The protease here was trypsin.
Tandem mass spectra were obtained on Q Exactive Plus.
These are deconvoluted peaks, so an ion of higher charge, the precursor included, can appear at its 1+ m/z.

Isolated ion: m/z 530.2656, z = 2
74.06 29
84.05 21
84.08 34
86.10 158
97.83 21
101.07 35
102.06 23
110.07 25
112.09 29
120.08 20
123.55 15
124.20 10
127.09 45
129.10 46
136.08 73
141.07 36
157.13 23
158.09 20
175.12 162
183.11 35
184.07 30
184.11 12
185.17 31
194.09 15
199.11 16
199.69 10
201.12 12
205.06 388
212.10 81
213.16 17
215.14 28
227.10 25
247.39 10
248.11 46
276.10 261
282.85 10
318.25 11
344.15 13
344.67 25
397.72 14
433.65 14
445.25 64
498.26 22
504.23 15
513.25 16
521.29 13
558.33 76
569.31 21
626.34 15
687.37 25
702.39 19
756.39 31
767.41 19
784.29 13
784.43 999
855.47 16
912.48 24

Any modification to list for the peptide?
Yes, this peptide carries oxidation on M1.

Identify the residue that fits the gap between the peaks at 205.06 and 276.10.
That is a gap of 71.04, so it matches alanine (A) (residue mass 71.04).

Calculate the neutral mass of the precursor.
1058.517 Da; that is (m/z − 1.00728) times 2.

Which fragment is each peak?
[(175.12, "y1"), (445.25, "y4"), (558.33, "y5"), (687.37, "y6"), (784.43, "y7"), (855.47, "y8"), (205.06, "b2"), (276.10, "b3"), (158.09, "y1-NH3"), (767.41, "y7-NH3"), (141.07, "b2-CH4SO"), (212.10, "b3-CH4SO"), (248.11, "a3"), (199.11, "internal PE-CO"), (227.10, "internal PE"), (84.05, "immonium E-H2O"), (86.10, "immonium L/I"), (101.07, "immonium Q"), (102.06, "immonium E"), (112.09, "immonium R-NH3")]

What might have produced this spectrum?
M(+15.99)GAPEIAAQR 0.99

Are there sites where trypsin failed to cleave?
It has none.

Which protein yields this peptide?
Methyl-accepting chemotaxis protein McpN (mcpN, Q9I055), residues 110 to 119.

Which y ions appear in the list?
y1, y4, y5, y6, y7 and y8.